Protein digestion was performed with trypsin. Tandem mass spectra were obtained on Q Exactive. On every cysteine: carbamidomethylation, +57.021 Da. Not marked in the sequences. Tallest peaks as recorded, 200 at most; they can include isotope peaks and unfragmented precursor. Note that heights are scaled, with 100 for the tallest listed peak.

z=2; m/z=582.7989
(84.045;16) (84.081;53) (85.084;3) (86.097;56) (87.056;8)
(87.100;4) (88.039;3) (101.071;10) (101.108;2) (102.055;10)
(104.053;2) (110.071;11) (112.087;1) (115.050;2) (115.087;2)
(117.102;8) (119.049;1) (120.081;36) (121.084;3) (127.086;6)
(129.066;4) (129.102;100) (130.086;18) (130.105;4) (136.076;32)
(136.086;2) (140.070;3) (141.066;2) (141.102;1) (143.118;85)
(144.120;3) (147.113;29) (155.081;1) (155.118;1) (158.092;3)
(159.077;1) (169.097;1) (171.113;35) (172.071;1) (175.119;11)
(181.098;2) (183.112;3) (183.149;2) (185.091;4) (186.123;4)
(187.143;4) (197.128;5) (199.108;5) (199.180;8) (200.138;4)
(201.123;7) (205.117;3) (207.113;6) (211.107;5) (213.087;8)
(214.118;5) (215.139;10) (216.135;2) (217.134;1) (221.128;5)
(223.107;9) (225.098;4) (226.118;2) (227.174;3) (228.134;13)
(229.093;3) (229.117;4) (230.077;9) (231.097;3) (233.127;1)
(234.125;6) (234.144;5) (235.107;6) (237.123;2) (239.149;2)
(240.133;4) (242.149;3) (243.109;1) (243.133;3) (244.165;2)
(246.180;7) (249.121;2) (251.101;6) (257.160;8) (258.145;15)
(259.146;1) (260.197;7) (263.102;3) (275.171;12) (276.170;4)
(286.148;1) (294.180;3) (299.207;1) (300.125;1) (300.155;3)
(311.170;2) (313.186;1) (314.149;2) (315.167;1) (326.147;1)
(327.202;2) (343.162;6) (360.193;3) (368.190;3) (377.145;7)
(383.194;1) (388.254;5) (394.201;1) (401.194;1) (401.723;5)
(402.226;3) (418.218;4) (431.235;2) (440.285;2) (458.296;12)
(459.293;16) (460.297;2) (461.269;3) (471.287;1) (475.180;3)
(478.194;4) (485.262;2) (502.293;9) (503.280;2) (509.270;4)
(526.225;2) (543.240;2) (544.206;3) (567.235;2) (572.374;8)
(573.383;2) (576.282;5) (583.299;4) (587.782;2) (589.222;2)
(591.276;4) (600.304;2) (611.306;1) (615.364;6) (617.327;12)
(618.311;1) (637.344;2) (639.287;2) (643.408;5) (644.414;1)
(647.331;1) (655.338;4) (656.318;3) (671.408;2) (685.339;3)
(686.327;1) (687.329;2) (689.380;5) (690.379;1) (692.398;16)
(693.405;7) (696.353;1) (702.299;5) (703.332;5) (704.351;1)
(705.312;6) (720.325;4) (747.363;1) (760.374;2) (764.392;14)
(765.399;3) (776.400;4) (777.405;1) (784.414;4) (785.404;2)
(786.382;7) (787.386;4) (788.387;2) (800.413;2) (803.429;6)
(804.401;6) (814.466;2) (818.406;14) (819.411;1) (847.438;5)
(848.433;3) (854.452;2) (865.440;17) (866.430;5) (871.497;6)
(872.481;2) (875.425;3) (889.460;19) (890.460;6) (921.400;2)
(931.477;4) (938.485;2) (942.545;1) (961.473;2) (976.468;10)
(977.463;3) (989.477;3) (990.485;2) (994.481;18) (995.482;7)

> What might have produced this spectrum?
AVETFDNIQK - near certain

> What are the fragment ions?
147.113 y1; 275.171 y2; 388.254 y3; 502.293 y4; 617.327 y5; 764.392 y6; 865.440 y7; 994.481 y8; 171.113 b2; 300.155 b3; 129.102 y1-H2O; 130.086 y1-NH3; 257.160 y2-H2O; 258.145 y2-NH3; 600.304 y5-NH3; 747.363 y6-NH3; 976.468 y8-H2O; 383.194 b4-H2O; 143.118 a2; 343.162 DNI internal; 377.145 FDN internal; 478.194 TFDN internal; 84.045 E-H2O immonium; 84.081 K-NH3 immonium; 86.097 L/I immonium; 87.056 N immonium; 88.039 D immonium; 101.071 Q immonium; 101.108 K immonium; 102.055 E immonium; 120.081 F immonium; 85.084 K-NH3 immonium M+1; 87.100 L/I immonium M+1; 121.084 F immonium M+1; 130.105 y1-H2O M+1; 144.120 a2 M+1; 259.146 y2-NH3 M+1; 765.399 y6 M+1; 977.463 y8-H2O M+1; 995.482 y8 M+1
Probable co-eluting peptide: FKAELDNLSK [z=2] - 234.144 y2; 276.170 b2; 461.269 y4; 689.380 y6; 818.406 b7; 889.460 y8